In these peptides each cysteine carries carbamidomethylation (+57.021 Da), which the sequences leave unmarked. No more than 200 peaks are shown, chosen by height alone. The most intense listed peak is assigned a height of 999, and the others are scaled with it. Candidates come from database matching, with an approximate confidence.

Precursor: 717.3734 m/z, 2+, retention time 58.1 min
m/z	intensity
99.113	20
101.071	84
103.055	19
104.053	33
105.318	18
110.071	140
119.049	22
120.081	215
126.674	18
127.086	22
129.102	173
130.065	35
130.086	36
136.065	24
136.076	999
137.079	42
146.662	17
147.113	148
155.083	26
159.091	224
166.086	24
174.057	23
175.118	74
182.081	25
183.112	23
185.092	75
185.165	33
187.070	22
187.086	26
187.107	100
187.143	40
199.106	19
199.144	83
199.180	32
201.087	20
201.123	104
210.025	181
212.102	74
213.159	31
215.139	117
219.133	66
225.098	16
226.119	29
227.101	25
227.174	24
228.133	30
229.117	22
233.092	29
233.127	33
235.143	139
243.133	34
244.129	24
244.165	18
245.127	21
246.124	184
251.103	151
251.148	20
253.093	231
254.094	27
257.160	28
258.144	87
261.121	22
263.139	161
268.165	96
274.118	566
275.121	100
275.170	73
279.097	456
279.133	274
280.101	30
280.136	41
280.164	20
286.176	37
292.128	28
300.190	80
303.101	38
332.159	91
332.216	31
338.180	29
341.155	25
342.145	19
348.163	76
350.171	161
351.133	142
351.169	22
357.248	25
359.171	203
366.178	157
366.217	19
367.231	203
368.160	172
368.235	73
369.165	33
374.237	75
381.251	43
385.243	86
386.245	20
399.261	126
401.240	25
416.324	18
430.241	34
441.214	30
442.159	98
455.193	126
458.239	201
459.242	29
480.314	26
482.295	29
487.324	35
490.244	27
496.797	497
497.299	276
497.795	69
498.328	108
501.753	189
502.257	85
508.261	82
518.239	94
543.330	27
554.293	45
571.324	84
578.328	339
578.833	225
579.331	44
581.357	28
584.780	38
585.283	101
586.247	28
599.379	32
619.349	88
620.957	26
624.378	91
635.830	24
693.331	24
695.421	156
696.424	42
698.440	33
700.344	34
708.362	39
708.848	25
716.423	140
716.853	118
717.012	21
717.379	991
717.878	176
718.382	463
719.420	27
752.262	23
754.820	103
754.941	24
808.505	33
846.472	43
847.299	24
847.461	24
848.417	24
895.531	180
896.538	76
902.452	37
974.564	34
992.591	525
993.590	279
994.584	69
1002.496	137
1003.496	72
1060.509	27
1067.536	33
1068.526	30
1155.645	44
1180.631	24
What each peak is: 147.113 -> y1; 275.170 -> y2; 374.237 -> y3; 487.324 -> y4; 624.378 -> y5; 695.421 -> y6; 808.505 -> y7; 895.531 -> y8; 992.591 -> y9; 496.797 -> y9^2+; 1155.645 -> y10; 578.328 -> y10^2+; 279.097 -> b2; 442.159 -> b3; 1060.509 -> b9; 129.102 -> y1-H2O; 130.086 -> y1-NH3; 257.160 -> y2-H2O; 258.144 -> y2-NH3; 974.564 -> y9-H2O; 251.103 -> a2; 708.362 -> precursor-H2O^2+; 101.071 -> immonium Q; 110.071 -> immonium H; 136.076 -> immonium Y; 137.079 -> immonium Y iso1; 280.101 -> b2 iso1; 497.299 -> y9^2+ iso1; 578.833 -> y10^2+ iso1; 579.331 -> y10^2+ iso2; 696.424 -> y6 iso1; 896.538 -> y8 iso1; 993.590 -> y9 iso1; 994.584 -> y9 iso2
Interpretation: YDYPSIAHLVQK (prob. 99%)
Mods: none | Elemental formula: C67H100N16O19 | Calculated mass: 1432.7351 Da | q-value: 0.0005 | Protein: Integrin beta-1 (ITGB1, P05556) | Observed mass: 1432.732 Da | Peptide ends: one end was not made by the enzyme | Order not fixed by the main ion series: Y1-D2

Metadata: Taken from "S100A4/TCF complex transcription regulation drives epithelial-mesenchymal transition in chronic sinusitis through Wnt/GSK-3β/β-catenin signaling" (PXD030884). The sample was taken from Homo sapiens. Sample details: material: nasal mucosa tissue; clinical group: chronic rhinosinusitis. Protease used: trypsin. Instrument = Q Exactive HF; fragmentation = HCD.